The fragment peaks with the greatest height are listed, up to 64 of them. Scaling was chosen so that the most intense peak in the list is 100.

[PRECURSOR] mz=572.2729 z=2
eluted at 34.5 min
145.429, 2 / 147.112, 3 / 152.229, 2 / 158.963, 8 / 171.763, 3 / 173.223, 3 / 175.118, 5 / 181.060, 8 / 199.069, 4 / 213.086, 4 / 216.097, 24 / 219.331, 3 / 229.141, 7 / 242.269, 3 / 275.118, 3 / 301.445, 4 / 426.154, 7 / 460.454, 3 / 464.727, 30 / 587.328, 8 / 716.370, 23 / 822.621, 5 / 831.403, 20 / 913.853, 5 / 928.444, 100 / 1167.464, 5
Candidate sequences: {"SQPDENQAVR": "99%"}
Monoisotopic mass: 1142.5316 Da | Intensity explained: 75% | Bond coverage: 5 of 9 | Protein: Uncharacterized protein (Bd3761, Q6MH04) | Position in protein: 22-31 | Taxon: Bdellovibrio bacteriovorus | Neutral mass: 1142.531 Da | Order not fixed by the main ion series: S1-Q2, N6-V9
Identified fragments: 175.118 [y1], 587.328 [y5], 716.370 [y6], 831.403 [y7], 928.444 [y8], 464.727 [y8(2+)], 216.097 [b2], 199.069 [b2-NH3], 213.086 [PD internal]

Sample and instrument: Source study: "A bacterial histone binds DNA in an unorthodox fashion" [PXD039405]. Conditions of this sample: organism: Bdellovibrio bacteriovorus; material: cells; extract: whole cell extract; method: Q Exactive, HCD, 120 min gradient. Protease: trypsin. The fragments were produced by HCD.